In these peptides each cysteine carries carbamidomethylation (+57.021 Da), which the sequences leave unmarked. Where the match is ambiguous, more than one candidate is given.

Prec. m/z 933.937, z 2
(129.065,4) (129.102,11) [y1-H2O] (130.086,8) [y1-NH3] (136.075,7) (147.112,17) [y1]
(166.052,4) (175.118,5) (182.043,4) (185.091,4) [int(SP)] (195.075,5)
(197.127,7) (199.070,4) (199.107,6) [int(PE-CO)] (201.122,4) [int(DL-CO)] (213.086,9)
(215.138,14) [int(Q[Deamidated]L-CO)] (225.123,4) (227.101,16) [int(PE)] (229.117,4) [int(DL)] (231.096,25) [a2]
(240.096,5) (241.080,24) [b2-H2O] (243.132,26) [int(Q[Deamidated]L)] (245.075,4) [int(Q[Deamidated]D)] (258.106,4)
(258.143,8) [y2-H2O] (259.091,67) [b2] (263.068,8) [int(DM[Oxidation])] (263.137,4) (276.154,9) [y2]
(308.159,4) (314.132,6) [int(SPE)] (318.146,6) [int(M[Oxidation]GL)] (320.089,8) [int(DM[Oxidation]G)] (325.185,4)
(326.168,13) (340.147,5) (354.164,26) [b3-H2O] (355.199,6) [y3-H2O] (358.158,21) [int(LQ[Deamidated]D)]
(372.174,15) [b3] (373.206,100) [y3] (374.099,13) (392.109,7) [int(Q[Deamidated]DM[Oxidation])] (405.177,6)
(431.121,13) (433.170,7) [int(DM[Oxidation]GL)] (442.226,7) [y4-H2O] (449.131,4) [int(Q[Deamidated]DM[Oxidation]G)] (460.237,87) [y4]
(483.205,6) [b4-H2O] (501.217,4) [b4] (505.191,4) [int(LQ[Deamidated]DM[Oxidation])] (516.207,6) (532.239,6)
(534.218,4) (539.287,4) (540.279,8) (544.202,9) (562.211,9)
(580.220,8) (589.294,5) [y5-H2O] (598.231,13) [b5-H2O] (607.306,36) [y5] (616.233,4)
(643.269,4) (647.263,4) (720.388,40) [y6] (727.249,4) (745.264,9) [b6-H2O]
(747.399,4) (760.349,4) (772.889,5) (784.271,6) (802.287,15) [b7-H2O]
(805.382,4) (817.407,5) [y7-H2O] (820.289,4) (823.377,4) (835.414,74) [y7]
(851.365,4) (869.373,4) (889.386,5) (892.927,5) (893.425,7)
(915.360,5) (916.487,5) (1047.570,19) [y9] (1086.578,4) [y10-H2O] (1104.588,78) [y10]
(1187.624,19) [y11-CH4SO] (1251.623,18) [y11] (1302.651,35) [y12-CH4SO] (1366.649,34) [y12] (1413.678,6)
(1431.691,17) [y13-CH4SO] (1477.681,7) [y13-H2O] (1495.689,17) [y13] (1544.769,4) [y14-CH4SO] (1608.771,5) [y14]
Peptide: EQ[Deamidated]LQ[Deamidated]DM[Oxidation]GLVDLFSPEK
Confidence: near certain
Modified residues: deamidation on Q2, deamidation on Q4 and oxidation on M6 | Monoisotopic mass: 1865.8605 Da | Intensity explained: 79% | Cleavages seen: 13 of 15 | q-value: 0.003 | Residues the ladder does not order: E1-Q2, L8-V9

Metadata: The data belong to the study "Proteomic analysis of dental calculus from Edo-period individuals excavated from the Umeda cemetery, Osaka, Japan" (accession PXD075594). Species: Homo sapiens. The digesting enzyme was trypsin. Instrument: Q Exactive Plus (fragmentation by HCD).